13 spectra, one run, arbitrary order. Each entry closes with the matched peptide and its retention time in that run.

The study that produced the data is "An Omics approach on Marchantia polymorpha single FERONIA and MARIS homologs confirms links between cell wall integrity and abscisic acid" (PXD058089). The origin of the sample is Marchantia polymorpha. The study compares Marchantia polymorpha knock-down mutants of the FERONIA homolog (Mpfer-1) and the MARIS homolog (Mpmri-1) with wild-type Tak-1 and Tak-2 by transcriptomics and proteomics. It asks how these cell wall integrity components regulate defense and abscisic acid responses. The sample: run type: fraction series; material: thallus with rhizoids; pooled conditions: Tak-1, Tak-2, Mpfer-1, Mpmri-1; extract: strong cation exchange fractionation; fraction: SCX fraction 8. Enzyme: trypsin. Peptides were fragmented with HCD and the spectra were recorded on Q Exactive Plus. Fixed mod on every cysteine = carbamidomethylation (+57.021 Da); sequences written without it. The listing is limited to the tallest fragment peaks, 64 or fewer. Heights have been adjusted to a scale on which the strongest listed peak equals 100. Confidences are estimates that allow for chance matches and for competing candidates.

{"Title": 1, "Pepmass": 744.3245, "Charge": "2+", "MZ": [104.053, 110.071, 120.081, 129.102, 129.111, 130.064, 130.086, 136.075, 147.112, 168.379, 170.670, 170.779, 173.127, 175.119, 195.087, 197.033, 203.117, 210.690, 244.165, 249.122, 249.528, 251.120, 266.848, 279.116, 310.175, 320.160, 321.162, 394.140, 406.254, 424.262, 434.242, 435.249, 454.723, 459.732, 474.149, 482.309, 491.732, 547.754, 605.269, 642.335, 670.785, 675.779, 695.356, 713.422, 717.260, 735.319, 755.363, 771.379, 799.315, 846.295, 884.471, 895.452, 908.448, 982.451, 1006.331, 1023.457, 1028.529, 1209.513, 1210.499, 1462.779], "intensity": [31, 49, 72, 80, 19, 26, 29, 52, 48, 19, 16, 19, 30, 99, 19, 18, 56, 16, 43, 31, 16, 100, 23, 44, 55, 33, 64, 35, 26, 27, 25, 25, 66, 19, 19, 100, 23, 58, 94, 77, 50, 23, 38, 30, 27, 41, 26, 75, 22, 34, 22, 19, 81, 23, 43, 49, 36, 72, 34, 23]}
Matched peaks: 175.119 -> y1 +R, 482.309 -> y4 +PPI, 642.335 -> y5 +C, 771.379 -> y6 +E, 908.448 -> y7 +H, 454.723 -> y7²⁺, 1023.457 -> y8 +D, 547.754 -> y9²⁺ +A, 1209.513 -> y10 +D, 605.269 -> y10²⁺, 670.785 -> y11²⁺ +M, 279.116 -> b2 +FM, 394.140 -> b3 +D, 717.260 -> b6 +ADH, 846.295 -> b7 +E, 1006.331 -> b8 +C, 251.120 -> a2, 735.319 -> p-H2O²⁺, 104.053 -> immonium M, 110.071 -> immonium H, 120.081 -> immonium F
Best hit: FMDADHECPPIR (0.99)
RT (min): 49.6

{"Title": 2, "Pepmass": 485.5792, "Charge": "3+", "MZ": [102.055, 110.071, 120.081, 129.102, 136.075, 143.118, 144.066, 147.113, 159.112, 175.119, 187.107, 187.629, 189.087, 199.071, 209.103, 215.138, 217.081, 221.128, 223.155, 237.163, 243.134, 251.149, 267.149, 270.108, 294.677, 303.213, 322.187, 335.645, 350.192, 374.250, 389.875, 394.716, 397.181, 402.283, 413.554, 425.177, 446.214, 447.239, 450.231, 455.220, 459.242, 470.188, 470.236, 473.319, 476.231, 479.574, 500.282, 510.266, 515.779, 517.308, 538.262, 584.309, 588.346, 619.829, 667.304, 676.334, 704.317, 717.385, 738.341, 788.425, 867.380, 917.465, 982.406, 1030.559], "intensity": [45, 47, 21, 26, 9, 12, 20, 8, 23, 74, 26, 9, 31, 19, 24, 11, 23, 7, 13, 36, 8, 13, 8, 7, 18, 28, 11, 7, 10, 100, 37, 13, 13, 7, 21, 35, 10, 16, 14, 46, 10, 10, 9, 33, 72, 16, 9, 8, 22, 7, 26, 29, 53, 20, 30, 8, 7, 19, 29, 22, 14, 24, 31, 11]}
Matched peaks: 175.119 -> y1 +R, 303.213 -> y2 +K, 374.250 -> y3 +A, 187.629 -> y3²⁺, 473.319 -> y4 +V, 237.163 -> y4²⁺, 588.346 -> y5 +D, 294.677 -> y5²⁺, 717.385 -> y6 +E, 788.425 -> y7 +A, 394.716 -> y7²⁺, 917.465 -> y8 +E, 459.242 -> y8²⁺, 1030.559 -> y9 +I, 515.779 -> y9²⁺, 584.309 -> y10²⁺ +H, 389.875 -> y10³⁺, 619.829 -> y11²⁺ +A, 413.554 -> y11³⁺, 447.239 -> y12³⁺ +T, 217.081 -> b2 +DT, 425.177 -> b4 +AH, 538.262 -> b5 +I, 667.304 -> b6 +E, 738.341 -> b7 +A, 867.380 -> b8 +E, 982.406 -> b9 +D, 350.192 -> y6-H2O²⁺, 450.231 -> y8-H2O²⁺, 199.071 -> b2-H2O, 270.108 -> b3-H2O, 189.087 -> a2, 397.181 -> a4, 510.266 -> a5, 479.574 -> p-H2O³⁺, 209.103 -> int. AH, 215.138 -> int. IE-CO, 223.155 -> int. HI-CO, 243.134 -> int. IE, 251.149 -> int. HI, 322.187 -> int. AHI, 102.055 -> immonium E, 110.071 -> immonium H
Best hit: DTAHIEAEDVAKR (0.99)
RT (min): 31.5

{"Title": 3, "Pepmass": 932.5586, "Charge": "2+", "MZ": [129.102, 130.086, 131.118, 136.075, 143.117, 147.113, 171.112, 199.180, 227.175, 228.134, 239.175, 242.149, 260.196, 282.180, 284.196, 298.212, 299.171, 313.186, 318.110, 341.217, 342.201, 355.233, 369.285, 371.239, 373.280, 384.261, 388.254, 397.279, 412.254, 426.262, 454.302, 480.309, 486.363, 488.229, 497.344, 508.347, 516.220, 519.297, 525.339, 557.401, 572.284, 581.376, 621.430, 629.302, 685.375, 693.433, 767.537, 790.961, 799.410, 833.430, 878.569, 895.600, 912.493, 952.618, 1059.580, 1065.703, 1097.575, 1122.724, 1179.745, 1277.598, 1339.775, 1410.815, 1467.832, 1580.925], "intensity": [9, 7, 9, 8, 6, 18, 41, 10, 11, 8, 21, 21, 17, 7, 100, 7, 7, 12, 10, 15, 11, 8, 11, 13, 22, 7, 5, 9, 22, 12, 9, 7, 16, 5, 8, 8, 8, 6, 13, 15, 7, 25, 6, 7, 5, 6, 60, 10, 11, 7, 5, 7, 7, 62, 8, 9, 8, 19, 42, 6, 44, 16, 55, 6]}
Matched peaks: 147.113 -> y1 +K, 260.196 -> y2 +L, 373.280 -> y3 +L, 486.363 -> y4 +L, 557.401 -> y5 +A, 767.537 -> y7 +PL, 895.600 -> y8 +Q, 952.618 -> y9 +G, 1065.703 -> y10 +I, 1122.724 -> y11 +G, 1179.745 -> y12 +G, 1339.775 -> y13 +C, 1410.815 -> y14 +A, 1467.832 -> y15 +G, 1580.925 -> y16 +L, 790.961 -> y16²⁺, 171.112 -> b2 +VA, 284.196 -> b3 +L, 397.279 -> b4 +L, 454.302 -> b5 +G, 525.339 -> b6 +A, 685.375 -> b7 +C, 799.410 -> b9 +GG, 912.493 -> b10 +I, 1097.575 -> b12 +GQ, 129.102 -> y1-H2O, 130.086 -> y1-NH3, 878.569 -> y8-NH3, 143.117 -> a2, 369.285 -> a4, 497.344 -> a6, 199.180 -> int. LL-CO, 227.175 -> int. LL, 228.134 -> int. GGI, 242.149 -> int. LGA, 282.180 -> int. PLA, 298.212 -> int. ALL, 299.171 -> int. IGQ, 355.233 -> int. ALLG, 508.347 -> int. PLALL, 621.430 -> int. PLALLL
Best hit: VALLGACGGIGQPLALLLK (0.99)
RT (min): 97.4

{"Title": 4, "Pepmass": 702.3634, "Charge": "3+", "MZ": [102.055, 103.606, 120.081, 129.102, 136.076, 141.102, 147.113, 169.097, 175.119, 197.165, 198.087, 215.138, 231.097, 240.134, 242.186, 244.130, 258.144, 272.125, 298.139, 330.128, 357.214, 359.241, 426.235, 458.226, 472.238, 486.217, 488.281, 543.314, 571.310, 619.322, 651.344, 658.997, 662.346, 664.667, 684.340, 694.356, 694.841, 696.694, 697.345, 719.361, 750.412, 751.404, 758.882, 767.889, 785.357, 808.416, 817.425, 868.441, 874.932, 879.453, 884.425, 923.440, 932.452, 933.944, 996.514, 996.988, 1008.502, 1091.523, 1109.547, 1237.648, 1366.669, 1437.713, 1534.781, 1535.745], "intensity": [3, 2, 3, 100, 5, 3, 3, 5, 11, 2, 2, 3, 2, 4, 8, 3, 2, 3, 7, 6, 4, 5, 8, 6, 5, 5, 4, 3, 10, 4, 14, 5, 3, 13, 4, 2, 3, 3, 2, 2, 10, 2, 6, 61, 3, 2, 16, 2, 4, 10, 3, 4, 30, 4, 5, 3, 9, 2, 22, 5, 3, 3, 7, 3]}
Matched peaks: 175.119 -> y1 +R, 359.241 -> y3 +AL, 488.281 -> y4 +E, 651.344 -> y5 +Y, 750.412 -> y6 +V, 879.453 -> y7 +E, 1008.502 -> y8 +E, 1109.547 -> y9 +T, 1237.648 -> y10 +K, 619.322 -> y10²⁺, 1366.669 -> y11 +E, 1437.713 -> y12 +A, 719.361 -> y12²⁺, 1534.781 -> y13 +P, 767.889 -> y13²⁺, 817.425 -> y14²⁺ +V, 874.932 -> y15²⁺ +D, 932.452 -> y16²⁺ +D, 996.514 -> y17²⁺ +K, 664.667 -> y17³⁺, 242.186 -> b2 +IK, 357.214 -> b3 +D, 472.238 -> b4 +D, 571.310 -> b5 +V, 868.441 -> b8 +PAE, 1091.523 -> y9-H2O, 758.882 -> y13-H2O²⁺, 808.416 -> y14-H2O²⁺, 923.440 -> y16-H2O²⁺, 543.314 -> a5, 696.694 -> p-NH3³⁺, 141.102 -> int. PA-CO, 169.097 -> int. PA, 231.097 -> int. TE, 240.134 -> int. EK-H2O, 244.130 -> int. KD, 258.144 -> int. EK, 298.139 -> int. PAE, 330.128 -> int. DDV, 426.235 -> int. PAEK, 458.226 -> int. KDDV, 102.055 -> immonium E, 136.076 -> immonium Y
Best hit: IKDDVPAEKTEEVYEALR (0.99)
RT (min): 69.9

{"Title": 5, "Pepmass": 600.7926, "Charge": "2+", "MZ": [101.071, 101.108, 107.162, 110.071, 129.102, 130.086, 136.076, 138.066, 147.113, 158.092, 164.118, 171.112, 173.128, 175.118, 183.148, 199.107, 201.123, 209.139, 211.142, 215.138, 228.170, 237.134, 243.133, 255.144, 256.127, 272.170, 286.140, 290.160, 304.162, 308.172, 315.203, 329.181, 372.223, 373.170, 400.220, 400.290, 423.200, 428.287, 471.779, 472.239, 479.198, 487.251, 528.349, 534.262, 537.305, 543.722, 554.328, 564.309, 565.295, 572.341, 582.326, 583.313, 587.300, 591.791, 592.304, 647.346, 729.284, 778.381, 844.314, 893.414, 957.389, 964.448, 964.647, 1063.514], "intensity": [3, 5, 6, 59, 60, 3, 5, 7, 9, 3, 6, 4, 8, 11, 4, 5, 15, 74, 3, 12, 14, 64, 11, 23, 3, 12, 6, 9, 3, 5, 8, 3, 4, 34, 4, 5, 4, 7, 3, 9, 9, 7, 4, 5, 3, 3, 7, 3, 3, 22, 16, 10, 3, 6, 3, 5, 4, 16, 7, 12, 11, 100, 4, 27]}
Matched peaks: 175.118 -> y1 +R, 534.262 -> y5, 647.346 -> y6 +I, 778.381 -> y7 +M, 893.414 -> y8 +D, 964.448 -> y9 +A, 1063.514 -> y10 +V, 237.134 -> b2 +HV, 308.172 -> b3 +A, 423.200 -> b4 +D, 158.092 -> y1-NH3, 290.160 -> b3-H2O, 209.139 -> a2, 591.791 -> p-H2O²⁺, 171.112 -> int. VA, 286.140 -> int. VAD, 110.071 -> immonium H
Best hit: HVADMINSASR (0.99)
RT (min): 32.8

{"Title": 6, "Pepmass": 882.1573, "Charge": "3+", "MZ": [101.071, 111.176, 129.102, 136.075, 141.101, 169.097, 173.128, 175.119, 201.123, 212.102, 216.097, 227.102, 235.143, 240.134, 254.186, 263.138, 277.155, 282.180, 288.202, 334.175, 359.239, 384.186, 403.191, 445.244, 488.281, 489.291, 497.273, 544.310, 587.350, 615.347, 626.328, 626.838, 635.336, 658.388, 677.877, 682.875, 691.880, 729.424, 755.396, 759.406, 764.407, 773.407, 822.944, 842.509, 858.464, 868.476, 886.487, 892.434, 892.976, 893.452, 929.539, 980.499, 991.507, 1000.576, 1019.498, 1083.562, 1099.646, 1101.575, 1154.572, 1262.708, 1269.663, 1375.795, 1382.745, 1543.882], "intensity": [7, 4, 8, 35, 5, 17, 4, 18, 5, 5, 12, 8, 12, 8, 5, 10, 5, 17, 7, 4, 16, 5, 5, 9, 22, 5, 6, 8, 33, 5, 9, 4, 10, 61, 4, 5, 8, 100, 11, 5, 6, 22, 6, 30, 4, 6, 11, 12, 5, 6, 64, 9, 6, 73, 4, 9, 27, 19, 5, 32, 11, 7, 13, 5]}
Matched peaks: 175.119 -> y1 +R, 288.202 -> y2 +L, 359.239 -> y3 +A, 488.281 -> y4 +E, 587.350 -> y5 +V, 658.388 -> y6 +A, 729.424 -> y7 +A, 842.509 -> y8 +L, 929.539 -> y9 +S, 1000.576 -> y10 +A, 1099.646 -> y11 +V, 1262.708 -> y12 +Y, 1375.795 -> y13 +I, 1543.882 -> y15 +PA, 773.407 -> b7, 886.487 -> b8 +I, 1101.575 -> b10 +SQ, 1269.663 -> b12 +PA, 635.336 -> b12²⁺, 1382.745 -> b13 +I, 691.880 -> b13²⁺, 822.944 -> b15²⁺ +YV, 858.464 -> b16²⁺ +A, 240.134 -> b2-H2O, 755.396 -> b7-H2O, 868.476 -> b8-H2O, 1083.562 -> b10-H2O, 626.328 -> b12-H2O²⁺, 682.875 -> b13-H2O²⁺, 764.407 -> b14-H2O²⁺, 892.976 -> b17-H2O²⁺, 141.101 -> int. PA-CO, 169.097 -> int. PA, 173.128 -> int. TV-CO, 201.123 -> int. TV, 216.097 -> int. SQ, 235.143 -> int. YV-CO, 263.138 -> int. YV, 277.155 -> int. IY, 282.180 -> int. PAI, 334.175 -> int. YVA, 384.186 -> int. SQPA, 445.244 -> int. PAIY, 544.310 -> int. PAIYV, 615.347 -> int. PAIYVA, 101.071 -> immonium Q, 136.075 -> immonium Y
Best hit: EKLDSTVISQPAIYVASLAAVEALR (0.99)
RT (min): 97.4

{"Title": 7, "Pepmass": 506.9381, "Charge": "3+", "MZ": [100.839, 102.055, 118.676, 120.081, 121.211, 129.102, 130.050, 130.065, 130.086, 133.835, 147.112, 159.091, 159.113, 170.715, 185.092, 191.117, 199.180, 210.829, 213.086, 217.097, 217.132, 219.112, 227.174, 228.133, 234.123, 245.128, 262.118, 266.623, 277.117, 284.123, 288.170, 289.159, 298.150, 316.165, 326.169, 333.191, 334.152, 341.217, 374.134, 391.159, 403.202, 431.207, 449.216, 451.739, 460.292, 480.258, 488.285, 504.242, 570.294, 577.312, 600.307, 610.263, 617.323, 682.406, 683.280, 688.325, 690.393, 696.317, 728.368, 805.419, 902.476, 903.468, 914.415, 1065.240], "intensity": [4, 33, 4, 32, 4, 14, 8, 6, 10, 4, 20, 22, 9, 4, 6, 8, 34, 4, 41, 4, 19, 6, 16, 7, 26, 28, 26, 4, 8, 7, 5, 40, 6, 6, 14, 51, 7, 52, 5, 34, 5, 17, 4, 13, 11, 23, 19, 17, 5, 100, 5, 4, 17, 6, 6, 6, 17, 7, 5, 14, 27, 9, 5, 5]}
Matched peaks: 147.112 -> y1 +K, 333.191 -> y2 +W, 480.258 -> y3 +F, 577.312 -> y4 +P, 289.159 -> y4²⁺, 690.393 -> y5 +L, 805.419 -> y6 +D, 902.476 -> y7 +P, 451.739 -> y7²⁺, 227.174 -> b2 +LI, 341.217 -> b3 +N, 488.285 -> b4 +F, 617.323 -> b5 +E, 129.102 -> y1-H2O, 130.086 -> y1-NH3, 316.165 -> y2-NH3, 600.307 -> b5-NH3, 199.180 -> a2, 460.292 -> a4, 185.092 -> int. PD-CO, 213.086 -> int. PD, 217.132 -> int. PF-CO, 228.133 -> int. IN, 234.123 -> int. NF-CO, 245.128 -> int. PF, 262.118 -> int. NF, 277.117 -> int. FE, 326.169 -> int. PDL, 334.152 -> int. FW, 391.159 -> int. NFE, 431.207 -> int. PFW, 504.242 -> int. INFE, 570.294 -> int. PDLPF, 102.055 -> immonium E, 120.081 -> immonium F, 159.091 -> immonium W
Best hit: LINFEPDLPFWK (0.99)
RT (min): 95.3

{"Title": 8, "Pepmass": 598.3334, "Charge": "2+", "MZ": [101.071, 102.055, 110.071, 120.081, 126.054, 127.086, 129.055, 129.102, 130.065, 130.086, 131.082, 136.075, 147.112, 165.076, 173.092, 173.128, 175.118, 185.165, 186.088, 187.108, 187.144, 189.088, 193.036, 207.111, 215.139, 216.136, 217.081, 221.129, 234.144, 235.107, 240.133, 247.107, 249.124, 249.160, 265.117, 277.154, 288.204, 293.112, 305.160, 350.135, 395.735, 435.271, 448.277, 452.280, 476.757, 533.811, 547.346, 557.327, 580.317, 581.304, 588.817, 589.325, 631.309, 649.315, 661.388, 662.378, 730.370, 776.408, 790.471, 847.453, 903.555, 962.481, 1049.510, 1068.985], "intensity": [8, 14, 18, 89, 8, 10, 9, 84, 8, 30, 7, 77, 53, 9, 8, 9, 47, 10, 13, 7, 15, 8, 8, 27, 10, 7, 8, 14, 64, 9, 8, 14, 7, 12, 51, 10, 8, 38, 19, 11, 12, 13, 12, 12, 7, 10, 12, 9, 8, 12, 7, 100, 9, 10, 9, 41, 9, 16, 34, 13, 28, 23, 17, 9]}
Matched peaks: 147.112 -> y1 +K, 234.144 -> y2 +S, 448.277 -> y4 +TI, 547.346 -> y5 +V, 662.378 -> y6 +D, 790.471 -> y7 +K, 395.735 -> y7²⁺, 903.555 -> y8 +L, 452.280 -> y8²⁺, 533.811 -> y9²⁺ +Y, 293.112 -> b2 +EY, 649.315 -> b5 +LKD, 129.102 -> y1-H2O, 130.086 -> y1-NH3, 216.136 -> y2-H2O, 631.309 -> b5-H2O, 730.370 -> b6-H2O, 102.055 -> a1, 265.117 -> a2, 589.325 -> p-H2O²⁺, 187.144 -> int. TI-CO, 215.139 -> int. TI, 249.160 -> int. YL-CO, 277.154 -> int. YL, 136.075 -> immonium Y
Best hit: EYLKDVTISK (0.99)
RT (min): 46.3

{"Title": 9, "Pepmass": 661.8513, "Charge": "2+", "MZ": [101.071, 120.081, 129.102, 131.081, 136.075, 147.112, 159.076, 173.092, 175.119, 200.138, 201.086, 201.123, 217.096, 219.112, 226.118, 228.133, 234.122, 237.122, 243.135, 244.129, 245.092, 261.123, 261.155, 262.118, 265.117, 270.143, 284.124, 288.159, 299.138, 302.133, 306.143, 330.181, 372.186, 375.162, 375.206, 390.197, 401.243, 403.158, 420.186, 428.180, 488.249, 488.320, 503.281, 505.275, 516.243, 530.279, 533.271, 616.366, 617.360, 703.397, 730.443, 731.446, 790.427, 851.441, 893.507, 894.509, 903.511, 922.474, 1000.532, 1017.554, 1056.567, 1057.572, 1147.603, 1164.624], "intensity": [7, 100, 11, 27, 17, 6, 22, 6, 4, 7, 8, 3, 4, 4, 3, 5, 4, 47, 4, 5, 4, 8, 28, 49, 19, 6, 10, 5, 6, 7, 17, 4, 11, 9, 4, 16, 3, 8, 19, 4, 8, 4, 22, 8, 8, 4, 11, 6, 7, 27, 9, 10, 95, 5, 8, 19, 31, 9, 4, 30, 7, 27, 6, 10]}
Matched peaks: 147.112 -> y1 +K, 261.155 -> y2 +N, 390.197 -> y3 +E, 503.281 -> y4 +L, 616.366 -> y5 +I, 703.397 -> y6 +S, 790.427 -> y7 +S, 903.511 -> y8 +I, 1017.554 -> y9 +N, 1164.624 -> y10 +F, 159.076 -> b2 +SA, 306.143 -> b3 +F, 420.186 -> b4 +N, 533.271 -> b5 +I, 129.102 -> y1-H2O, 244.129 -> y2-NH3, 372.186 -> y3-H2O, 1000.532 -> y9-NH3, 1147.603 -> y10-NH3, 403.158 -> b4-NH3, 516.243 -> b5-NH3, 131.081 -> a2, 505.275 -> a5, 200.138 -> int. NI-CO, 201.123 -> int. IS, 219.112 -> int. AF, 228.133 -> int. NI, 234.122 -> int. FN-CO, 243.135 -> int. LE, 262.118 -> int. FN, 120.081 -> immonium F
Best hit: SAFNISSILENK (0.99)
RT (min): 84.6

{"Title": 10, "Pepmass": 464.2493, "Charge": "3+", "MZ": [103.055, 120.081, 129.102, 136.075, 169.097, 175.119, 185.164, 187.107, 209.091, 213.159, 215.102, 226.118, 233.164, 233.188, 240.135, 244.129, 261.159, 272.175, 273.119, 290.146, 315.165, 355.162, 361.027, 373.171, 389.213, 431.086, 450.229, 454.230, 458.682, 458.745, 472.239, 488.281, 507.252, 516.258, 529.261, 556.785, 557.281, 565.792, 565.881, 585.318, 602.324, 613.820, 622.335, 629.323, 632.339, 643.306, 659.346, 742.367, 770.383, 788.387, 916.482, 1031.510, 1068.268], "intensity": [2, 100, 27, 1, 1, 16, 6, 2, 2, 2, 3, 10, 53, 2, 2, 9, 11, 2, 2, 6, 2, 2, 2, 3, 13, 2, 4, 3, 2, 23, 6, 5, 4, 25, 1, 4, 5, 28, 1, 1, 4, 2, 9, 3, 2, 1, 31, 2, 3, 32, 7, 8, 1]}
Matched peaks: 175.119 -> y1 +R, 290.146 -> y2 +D, 389.213 -> y3 +V, 488.281 -> y4 +V, 602.324 -> y5 +N, 659.346 -> y6 +G, 788.387 -> y7 +E, 916.482 -> y8 +K, 458.745 -> y8²⁺, 1031.510 -> y9 +D, 516.258 -> y9²⁺, 565.792 -> y10²⁺ +V, 622.335 -> y11²⁺ +L, 261.159 -> b2 +FL, 273.119 -> y2-NH3, 770.383 -> y7-H2O, 450.229 -> y8-NH3²⁺, 507.252 -> y9-H2O²⁺, 556.785 -> y10-H2O²⁺, 557.281 -> y10-NH3²⁺, 613.820 -> y11-NH3²⁺, 233.164 -> a2, 185.164 -> int. LV-CO, 187.107 -> int. VD-CO, 213.159 -> int. LV, 215.102 -> int. VD, 244.129 -> int. DK, 315.165 -> int. KEG, 355.162 -> int. DKE-H2O, 373.171 -> int. DKE, 472.239 -> int. VDKE, 120.081 -> immonium F
Best hit: FLVDKEGNVVDR (0.99)
RT (min): 51.0

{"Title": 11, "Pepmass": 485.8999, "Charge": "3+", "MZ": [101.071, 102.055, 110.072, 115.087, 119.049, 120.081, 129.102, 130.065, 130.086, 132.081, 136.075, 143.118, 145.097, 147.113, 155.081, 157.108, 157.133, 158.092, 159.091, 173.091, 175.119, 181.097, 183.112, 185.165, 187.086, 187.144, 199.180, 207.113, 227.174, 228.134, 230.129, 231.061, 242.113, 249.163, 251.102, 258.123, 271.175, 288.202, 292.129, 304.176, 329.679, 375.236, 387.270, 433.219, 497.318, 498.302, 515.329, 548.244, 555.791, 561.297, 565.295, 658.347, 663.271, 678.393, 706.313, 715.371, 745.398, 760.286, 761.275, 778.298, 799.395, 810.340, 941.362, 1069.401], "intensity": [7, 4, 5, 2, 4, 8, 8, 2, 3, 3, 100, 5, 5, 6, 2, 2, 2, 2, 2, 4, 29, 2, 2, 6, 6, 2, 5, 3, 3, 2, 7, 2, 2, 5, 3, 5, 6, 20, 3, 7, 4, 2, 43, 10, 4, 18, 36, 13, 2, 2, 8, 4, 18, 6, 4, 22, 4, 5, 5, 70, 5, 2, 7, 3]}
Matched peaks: 175.119 -> y1 +R, 288.202 -> y2 +L, 387.270 -> y3 +V, 515.329 -> y4 +Q, 678.393 -> y5 +Y, 304.176 -> b2 +RF, 433.219 -> b3 +E, 548.244 -> b4 +D, 663.271 -> b5 +D, 778.298 -> b6 +D, 941.362 -> b7 +Y, 157.108 -> y1-H2O, 158.092 -> y1-NH3, 271.175 -> y2-NH3, 497.318 -> y4-H2O, 498.302 -> y4-NH3, 760.286 -> b6-H2O, 761.275 -> b6-NH3, 228.134 -> int. QV, 231.061 -> int. DD, 292.129 -> int. YQ, 101.071 -> immonium Q, 102.055 -> immonium E, 120.081 -> immonium F, 136.075 -> immonium Y
Best hit: RFEDDDYQVLR (0.99)
RT (min): 54.9

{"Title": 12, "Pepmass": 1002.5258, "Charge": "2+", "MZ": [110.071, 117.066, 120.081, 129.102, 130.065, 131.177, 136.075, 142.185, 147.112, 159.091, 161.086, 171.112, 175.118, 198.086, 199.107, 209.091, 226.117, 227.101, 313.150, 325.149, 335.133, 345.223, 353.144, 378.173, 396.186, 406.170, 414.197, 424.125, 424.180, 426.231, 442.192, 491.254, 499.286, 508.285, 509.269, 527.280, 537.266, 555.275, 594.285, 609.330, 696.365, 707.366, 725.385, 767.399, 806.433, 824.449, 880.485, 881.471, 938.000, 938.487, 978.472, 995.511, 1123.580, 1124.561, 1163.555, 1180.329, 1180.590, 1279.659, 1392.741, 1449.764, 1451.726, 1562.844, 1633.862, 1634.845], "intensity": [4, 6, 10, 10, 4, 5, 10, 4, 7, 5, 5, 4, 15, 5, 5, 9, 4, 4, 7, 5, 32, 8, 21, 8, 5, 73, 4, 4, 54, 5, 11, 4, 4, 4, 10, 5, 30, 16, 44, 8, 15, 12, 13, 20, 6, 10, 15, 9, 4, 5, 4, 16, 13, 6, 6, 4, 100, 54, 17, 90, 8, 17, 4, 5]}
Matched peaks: 175.118 -> y1 +R, 345.223 -> y3 +GL, 508.285 -> y4 +Y, 609.330 -> y5 +T, 696.365 -> y6 +S, 767.399 -> y7 +A, 880.485 -> y8 +I, 995.511 -> y9 +D, 1123.580 -> y10 +Q, 1180.590 -> y11 +G, 1279.659 -> y12 +V, 1392.741 -> y13 +L, 1449.764 -> y14 +G, 1562.844 -> y15 +I, 938.000 -> y19²⁺, 227.101 -> b2 +EP, 442.192 -> b5 +GSA, 555.275 -> b6 +I, 725.385 -> b8 +GL, 824.449 -> b9 +V, 881.471 -> b10 +G, 1124.561 -> b12 +QD, 1163.555 -> y11-NH3, 209.091 -> b2-H2O, 353.144 -> b4-H2O, 424.180 -> b5-H2O, 537.266 -> b6-H2O, 594.285 -> b7-H2O, 707.366 -> b8-H2O, 806.433 -> b9-H2O, 199.107 -> a2, 414.197 -> a5, 527.280 -> a6, 171.112 -> int. IG, 313.150 -> int. PGSA, 426.231 -> int. PGSAI, 136.075 -> immonium Y
Best hit: EPGSAIGLVGQDIASTYGLR (0.99)
RT (min): 89.7

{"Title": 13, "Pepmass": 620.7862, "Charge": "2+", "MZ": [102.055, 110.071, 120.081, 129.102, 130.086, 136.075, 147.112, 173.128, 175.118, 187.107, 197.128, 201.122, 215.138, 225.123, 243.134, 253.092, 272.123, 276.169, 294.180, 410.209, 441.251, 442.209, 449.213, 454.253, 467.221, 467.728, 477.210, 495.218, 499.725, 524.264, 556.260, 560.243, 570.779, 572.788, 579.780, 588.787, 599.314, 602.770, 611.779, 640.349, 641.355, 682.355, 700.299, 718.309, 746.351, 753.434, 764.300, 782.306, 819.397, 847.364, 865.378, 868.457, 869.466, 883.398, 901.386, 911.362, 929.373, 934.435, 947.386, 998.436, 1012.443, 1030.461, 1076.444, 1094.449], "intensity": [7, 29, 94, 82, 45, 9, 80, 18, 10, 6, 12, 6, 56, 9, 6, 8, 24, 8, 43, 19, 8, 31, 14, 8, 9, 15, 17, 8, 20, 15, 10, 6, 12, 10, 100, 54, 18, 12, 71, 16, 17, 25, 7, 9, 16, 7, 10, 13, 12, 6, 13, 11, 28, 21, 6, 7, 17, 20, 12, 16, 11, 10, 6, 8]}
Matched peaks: 147.112 -> y1 +K, 294.180 -> y2 +F, 441.251 -> y3 +F, 599.314 -> y5 +GT, 746.351 -> y6 +M[+15.9949], 883.398 -> y7 +H, 442.209 -> y7²⁺, 998.436 -> y8 +D, 499.725 -> y8²⁺, 556.260 -> y9²⁺ +L, 243.134 -> b2 +EL, 495.218 -> b4 +DH, 947.386 -> b8, 1094.449 -> b9 +F, 129.102 -> y1-H2O, 130.086 -> y1-NH3, 276.169 -> y2-H2O, 682.355 -> y6-CH4SO, 410.209 -> y7-CH4SO²⁺, 934.435 -> y8-CH4SO, 524.264 -> y9-CH4SO²⁺, 225.123 -> b2-H2O, 477.210 -> b4-H2O, 782.306 -> b7-H2O, 929.373 -> b8-H2O, 1030.461 -> b9-CH4SO, 1076.444 -> b9-H2O, 102.055 -> a1, 215.138 -> a2, 467.221 -> a4, 588.787 -> p-CH4SO²⁺, 611.779 -> p-H2O²⁺, 253.092 -> int. DH, 110.071 -> immonium H, 120.081 -> immonium F
Best hit: ELDHM[+15.9949]GTFFK (0.99)
Another precursor seems to contribute: VDGVDISVAHAR (2+, m/z 619.83): 175.118 -> y1, 272.123 -> b3, 454.253 -> y4, 640.349 -> y6, 753.434 -> y7, 868.457 -> y8
RT (min): 48.2